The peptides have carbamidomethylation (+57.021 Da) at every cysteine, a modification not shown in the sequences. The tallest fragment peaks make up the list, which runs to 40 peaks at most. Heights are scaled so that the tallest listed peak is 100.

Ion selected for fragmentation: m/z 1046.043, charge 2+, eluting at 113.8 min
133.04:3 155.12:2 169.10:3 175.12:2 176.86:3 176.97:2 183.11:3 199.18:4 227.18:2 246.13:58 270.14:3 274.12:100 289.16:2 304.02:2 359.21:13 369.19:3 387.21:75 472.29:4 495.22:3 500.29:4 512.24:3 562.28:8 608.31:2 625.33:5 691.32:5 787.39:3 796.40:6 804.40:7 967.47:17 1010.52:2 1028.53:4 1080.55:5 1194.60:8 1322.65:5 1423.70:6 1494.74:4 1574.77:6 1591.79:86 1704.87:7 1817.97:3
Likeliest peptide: CIIIPATQNIYLECINR
Certainty: 0.99
Not ruled out: n/a
Modifications: only the fixed ones
Bonds covered: 14 of 16
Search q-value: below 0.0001
Organism: Helicobacter cinaedi
Observed mass: 2090.071 Da
Peak labels:
133.04 3 a1
155.12 2 n/a
169.10 3 internal PA
175.12 2 y1
176.86 3 n/a
176.97 2 n/a
183.11 3 n/a
199.18 4 internal II-CO
227.18 2 internal II
246.13 58 a2
270.14 3 internal PAT
274.12 100 b2
289.16 2 y2
304.02 2 n/a
359.21 13 a3
369.19 3 b3-H2O
387.21 75 b3
472.29 4 a4
495.22 3 n/a
500.29 4 b4
512.24 3 n/a
562.28 8 y4
608.31 2 n/a
625.33 5 internal PATQNI
691.32 5 y5
787.39 3 n/a
796.40 6 y13++
804.40 7 y6
967.47 17 y7
1010.52 2 n/a
1028.53 4 n/a
1080.55 5 y8
1194.60 8 y9
1322.65 5 y10
1423.70 6 y11
1494.74 4 y12
1574.77 6 y13-NH3
1591.79 86 y13
1704.87 7 y14
1817.97 3 y15

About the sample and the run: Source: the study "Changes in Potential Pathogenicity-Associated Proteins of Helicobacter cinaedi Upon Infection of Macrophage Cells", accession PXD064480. Taxonomy: Helicobacter cinaedi CCUG 18818 = ATCC BAA-847. The sample: strain: ATCC BAA-847. Protease for the digest: trypsin. Measurements were performed with Q Exactive HF as the instrument.